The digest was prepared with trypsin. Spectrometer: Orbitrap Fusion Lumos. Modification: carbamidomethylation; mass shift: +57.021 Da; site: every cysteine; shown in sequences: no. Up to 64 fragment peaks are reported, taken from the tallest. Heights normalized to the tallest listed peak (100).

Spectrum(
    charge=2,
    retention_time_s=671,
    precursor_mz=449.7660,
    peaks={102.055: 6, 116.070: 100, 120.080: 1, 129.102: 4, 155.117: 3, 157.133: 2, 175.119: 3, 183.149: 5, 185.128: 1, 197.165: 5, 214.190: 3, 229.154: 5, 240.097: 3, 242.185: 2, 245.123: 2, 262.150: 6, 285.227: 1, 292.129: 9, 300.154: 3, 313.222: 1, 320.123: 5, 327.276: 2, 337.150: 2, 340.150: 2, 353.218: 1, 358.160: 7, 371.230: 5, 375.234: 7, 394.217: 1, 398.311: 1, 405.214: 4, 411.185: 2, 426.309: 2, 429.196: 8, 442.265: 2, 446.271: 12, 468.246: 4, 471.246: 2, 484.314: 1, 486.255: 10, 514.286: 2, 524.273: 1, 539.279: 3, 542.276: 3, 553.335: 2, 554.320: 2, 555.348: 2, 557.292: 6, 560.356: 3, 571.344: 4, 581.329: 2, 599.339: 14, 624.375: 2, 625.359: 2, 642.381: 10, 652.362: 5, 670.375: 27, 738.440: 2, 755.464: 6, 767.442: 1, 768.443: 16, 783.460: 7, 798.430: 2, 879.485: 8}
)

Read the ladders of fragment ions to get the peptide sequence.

Given a precursor m/z of 449.7660 and a charge of 2+, the neutral mass equals 897.517 Da.

Start at 1.007 (a proton) and follow the b series from the N-terminus:
b2 242.185: +241.178 = maybe K + L/I; order not shown
b3 371.230: +129.045 = E
b4 486.255: +115.025 = D
b5 599.339: +113.084 = L/I
b6 670.375: +71.036 = A
b7 783.460: +113.085 = L/I
Delta mass, final b ion to full peptide (MH+ minus water): 97.05 = P

From these steps alone: [241.178]EDLALP. Each L may be isoleucine.

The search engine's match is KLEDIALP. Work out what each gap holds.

KL weighs 241.179, for the gap of 241.178.
Whole peptide: calculated 897.517 Da, measured 897.517.

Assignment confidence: 99%
Ions assigned:
ion	m/z
y1	116.070
y2	229.154
b2	242.185
b3	371.230
b4	486.255
b5	599.339
b6	670.375
b7	783.460
b3-H2O	353.218
b4-H2O	468.246
b5-H2O	581.329
b6-H2O	652.362
a2	214.190
a5	571.344
a6	642.381
a7	755.464
internal IA-CO	157.133
internal IA	185.128
internal DIA	300.154
internal LED-H2O	340.150
internal LED	358.160
internal EDIA	429.196
internal LEDI	471.246
immonium E	102.055